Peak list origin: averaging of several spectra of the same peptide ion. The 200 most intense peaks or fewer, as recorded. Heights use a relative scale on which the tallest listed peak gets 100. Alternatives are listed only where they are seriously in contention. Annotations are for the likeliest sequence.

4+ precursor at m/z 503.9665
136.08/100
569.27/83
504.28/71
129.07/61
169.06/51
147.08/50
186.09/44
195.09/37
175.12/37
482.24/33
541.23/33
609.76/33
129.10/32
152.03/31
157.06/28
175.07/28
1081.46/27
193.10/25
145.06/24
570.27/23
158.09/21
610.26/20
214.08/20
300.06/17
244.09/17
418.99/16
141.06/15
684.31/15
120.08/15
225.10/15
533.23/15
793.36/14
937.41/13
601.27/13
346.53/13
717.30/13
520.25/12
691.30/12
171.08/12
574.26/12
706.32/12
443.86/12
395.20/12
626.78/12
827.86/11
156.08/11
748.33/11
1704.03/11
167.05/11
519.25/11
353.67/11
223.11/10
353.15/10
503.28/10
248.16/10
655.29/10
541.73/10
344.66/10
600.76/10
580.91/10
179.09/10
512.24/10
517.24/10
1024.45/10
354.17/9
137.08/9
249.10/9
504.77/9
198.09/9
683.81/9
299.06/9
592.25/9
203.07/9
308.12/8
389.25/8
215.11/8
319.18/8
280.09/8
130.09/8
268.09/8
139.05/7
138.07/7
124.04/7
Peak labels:
- immonium Y, 136.08
- immonium Y 13C, 137.08
- internal SG, 145.06
- internal SS-CO, 147.08
- internal SS-H2O, 157.06
- a2, 158.09
- b2-NH3, 169.06
- internal SS, 175.07
- y1, 175.12
- b2, 186.09
- internal HG, 195.09
- internal SH, 225.10
- internal SGY, 308.12
- y6-H2O^2, 344.66
- internal SQH, 353.15
- y6^2, 353.67
- y6^2 13C, 354.17
- y3, 395.20
- y4, 482.24
- y11^2, 541.23
- y11^2 13C, 541.73
- y5, 569.27
- y5 13C, 570.27
- y17^3, 580.91
- y12-H2O^2, 600.76
- y12-H2O^2 13C, 601.27
- y12^2, 609.76
- y12^2 13C, 610.26
- y6, 706.32
- y14^2, 717.30
- y7, 793.36
- y9, 937.41
- y10, 1024.45
- y11, 1081.46
Candidates, best first: {"GQSSGYSQHGSGSSHSSGYR": "confident"}
Modified residues: none
Share of listed intensity explained: 55%
Cleavages seen: 13 of 19

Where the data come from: Biological source: Homo sapiens. Fragmentation was carried out by HCD.